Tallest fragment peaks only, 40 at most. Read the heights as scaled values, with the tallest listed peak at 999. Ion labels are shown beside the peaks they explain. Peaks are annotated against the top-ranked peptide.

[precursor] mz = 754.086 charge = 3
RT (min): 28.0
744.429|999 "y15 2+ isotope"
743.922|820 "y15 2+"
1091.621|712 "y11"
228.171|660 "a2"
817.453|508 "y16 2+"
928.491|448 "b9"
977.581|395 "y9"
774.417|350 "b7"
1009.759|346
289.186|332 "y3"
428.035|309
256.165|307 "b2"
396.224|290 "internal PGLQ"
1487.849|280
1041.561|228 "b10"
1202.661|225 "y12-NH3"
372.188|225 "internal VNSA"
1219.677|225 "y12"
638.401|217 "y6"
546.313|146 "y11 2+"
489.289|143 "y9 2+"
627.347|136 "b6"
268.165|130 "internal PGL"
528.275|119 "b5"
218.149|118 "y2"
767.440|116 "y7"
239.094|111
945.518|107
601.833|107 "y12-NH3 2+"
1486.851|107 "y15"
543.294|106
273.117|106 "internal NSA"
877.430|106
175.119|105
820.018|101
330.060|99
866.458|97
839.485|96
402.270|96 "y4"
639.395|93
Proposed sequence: [Formyl]-KVNSAVFPGLQGGPLEHVIAAK
Chance of being right: 0.80
Other possibilities: n/a

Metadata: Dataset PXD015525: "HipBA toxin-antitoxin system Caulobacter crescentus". Species of origin: Caulobacter vibrioides NA1000. The study examines three hipBA toxin-antitoxin modules in Caulobacter crescentus and their role in antibiotic persistence and phosphorylation of aminoacyl-tRNA synthetases. These runs are an initial phosphoproteome of unstressed wild-type NA1000 in exponential growth, analysed as strong cation exchange fractions enriched for phosphopeptides. Sample details: strain: NA1000; material: cells; genotype: wild type; time: exponential phase; medium: PYE; extract: SCX fraction, IMAC phosphopeptide enrichment. enzyme=trypsin. The fragmentation method was HCD, and the measurements were made on Q Exactive.